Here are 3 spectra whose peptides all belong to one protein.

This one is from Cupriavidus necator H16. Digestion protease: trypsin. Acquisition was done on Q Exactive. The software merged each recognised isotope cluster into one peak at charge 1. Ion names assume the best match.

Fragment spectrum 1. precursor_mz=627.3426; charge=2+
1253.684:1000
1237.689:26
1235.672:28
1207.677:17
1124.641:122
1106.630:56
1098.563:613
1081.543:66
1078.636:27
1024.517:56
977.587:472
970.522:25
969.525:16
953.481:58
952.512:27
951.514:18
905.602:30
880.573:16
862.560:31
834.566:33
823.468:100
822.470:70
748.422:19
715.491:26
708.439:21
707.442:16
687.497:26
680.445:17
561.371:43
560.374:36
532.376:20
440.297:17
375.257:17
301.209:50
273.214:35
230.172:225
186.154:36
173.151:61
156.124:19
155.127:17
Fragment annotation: 953.481: y6, 301.209: b1 +(tmt)-A, 715.491: b3 +GK(tmt), 862.560: b4 +F, 977.587: b5 +D, 1106.630: b6 +E, 273.214: a1, 687.497: a3, 834.566: a4, 1078.636: a6, 1253.684: precursor, 230.172: cleaved tag
First choice: (tmt)-AGK(tmt)FDEE
Confidence: 95%

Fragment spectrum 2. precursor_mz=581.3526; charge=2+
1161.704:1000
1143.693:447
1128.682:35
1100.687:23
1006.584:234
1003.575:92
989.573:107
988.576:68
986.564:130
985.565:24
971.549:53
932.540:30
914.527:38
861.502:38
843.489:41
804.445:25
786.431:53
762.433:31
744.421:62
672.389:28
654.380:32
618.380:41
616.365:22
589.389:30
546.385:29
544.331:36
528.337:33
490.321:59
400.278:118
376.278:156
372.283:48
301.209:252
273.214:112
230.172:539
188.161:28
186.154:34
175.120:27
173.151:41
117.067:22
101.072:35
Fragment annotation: 376.278: y1 +K(tmt), 490.321: y2 +N, 618.380: y3 +Q, 762.433: y5 +GS, 861.502: y6 +V, 301.209: b1 +(tmt)-A, 400.278: b2 +V, 544.331: b4 +GS, 672.389: b5 +Q, 786.431: b6 +N, 744.421: y5-18, 843.489: y6-18, 654.380: b5-18, 273.214: a1, 372.283: a2, 1161.704: precursor, 101.072: imm(Q), 230.172: cleaved tag
First choice: (tmt)-AVGSQNK(tmt)
Confidence: 98%

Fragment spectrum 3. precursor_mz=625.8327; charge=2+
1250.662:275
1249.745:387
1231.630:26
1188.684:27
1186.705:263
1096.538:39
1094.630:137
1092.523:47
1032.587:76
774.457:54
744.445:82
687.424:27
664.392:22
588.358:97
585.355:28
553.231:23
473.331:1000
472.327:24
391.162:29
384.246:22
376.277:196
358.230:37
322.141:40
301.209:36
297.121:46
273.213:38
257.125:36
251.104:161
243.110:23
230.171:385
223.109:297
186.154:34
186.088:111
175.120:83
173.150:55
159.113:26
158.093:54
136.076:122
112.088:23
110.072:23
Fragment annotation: 376.277: y1 +K(tmt), 473.331: y2 +P, 588.358: y3 +D, 687.424: y4 +V, 744.445: y5 +G, 251.104: b2 +SY, 322.141: b3 +A, 223.109: a2, 1250.662: precursor, 158.093: int. AN-28, 186.088: int. AN, 243.110: int. NAG, 257.125: int. ANA, 136.076: imm(Y), 230.171: cleaved tag
First choice: SYANAGVDPK(tmt)
Confidence: 99%

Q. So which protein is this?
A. Acetyl-CoA acetyltransferase (phaA, P14611).

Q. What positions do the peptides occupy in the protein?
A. AVGSQNK (179-185), AGKFDEE (192-198), SYANAGVDPK (278-287).

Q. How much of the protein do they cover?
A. 24 of 393 residues; coverage 6%.